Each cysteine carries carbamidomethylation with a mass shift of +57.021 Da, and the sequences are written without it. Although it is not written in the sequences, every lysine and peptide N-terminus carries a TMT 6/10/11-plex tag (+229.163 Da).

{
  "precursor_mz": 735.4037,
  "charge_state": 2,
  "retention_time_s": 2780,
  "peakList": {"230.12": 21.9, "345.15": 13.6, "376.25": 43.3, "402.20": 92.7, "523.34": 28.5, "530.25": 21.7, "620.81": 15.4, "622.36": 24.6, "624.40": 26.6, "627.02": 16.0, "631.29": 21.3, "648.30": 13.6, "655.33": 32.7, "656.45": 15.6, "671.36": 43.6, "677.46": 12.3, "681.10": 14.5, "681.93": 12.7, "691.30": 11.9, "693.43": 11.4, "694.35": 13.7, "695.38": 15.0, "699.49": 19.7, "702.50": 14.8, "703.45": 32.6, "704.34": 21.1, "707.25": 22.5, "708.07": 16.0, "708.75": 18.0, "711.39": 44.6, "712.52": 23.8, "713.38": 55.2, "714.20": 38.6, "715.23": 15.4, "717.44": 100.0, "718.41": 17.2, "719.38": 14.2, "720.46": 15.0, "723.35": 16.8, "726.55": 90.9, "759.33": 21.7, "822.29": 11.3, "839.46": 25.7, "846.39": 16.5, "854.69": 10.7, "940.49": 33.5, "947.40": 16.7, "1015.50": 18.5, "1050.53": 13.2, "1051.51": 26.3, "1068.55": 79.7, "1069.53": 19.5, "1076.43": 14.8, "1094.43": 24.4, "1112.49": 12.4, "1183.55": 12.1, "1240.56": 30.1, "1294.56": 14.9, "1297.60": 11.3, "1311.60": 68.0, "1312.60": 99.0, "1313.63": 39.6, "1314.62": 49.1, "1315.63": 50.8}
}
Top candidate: GDQTQSTFK, 99%
Calculated mass: 1468.7928 Da
Matched intensity: 40%
Cleavages seen: 8 of 8
Protein: E3 ubiquitin/ISG15 ligase TRIM25 (Trim25, Q61510)
Organism: Mus musculus
Precursor neutral mass: 1468.793 Da
Peak identities:
* 376.25 = y1
* 402.20 = b2
* 523.34 = y2
* 530.25 = b3
* 624.40 = y3
* 631.29 = b4
* 693.43 = y4-H2O
* 694.35 = y4-NH3
* 711.39 = y4
* 712.52 = y4 M+1
* 726.55 = p-H2O++
* 759.33 = b5
* 839.46 = y5
* 846.39 = b6
* 940.49 = y6
* 947.40 = b7
* 1050.53 = y7-H2O
* 1051.51 = y7-NH3
* 1068.55 = y7
* 1069.53 = y7 M+1
* 1076.43 = b8-H2O
* 1094.43 = b8
* 1183.55 = y8

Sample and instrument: Sample source (organism): Mus musculus. The proteins underwent trypsin digestion. How were the spectra acquired? On Orbitrap Fusion Lumos, using CID. Fragments were measured at unit resolution, so match them within 0.5 m/z.